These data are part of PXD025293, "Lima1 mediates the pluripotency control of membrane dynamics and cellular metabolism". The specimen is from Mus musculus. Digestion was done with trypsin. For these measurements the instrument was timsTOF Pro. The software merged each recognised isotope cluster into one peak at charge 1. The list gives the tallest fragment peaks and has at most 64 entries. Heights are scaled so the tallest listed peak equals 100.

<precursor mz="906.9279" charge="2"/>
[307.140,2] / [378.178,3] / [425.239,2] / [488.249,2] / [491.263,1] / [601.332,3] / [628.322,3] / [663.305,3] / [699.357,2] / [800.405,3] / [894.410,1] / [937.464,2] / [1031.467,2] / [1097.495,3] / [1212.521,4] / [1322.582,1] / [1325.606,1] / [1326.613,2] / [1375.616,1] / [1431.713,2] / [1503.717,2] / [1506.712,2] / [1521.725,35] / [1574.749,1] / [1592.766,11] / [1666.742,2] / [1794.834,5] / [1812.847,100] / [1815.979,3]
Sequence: GFSGADLTEIC[Carbamidomethyl]QRAC[Carbamidomethyl]K
Conf.: likely
Also possible: none
Measured neutral mass: 1811.841 Da
Assigned peaks:
1812.85: prec
1521.73: y(13)
1666.74: b(15)
1506.71: b(14)
1503.72: y(13)-H2O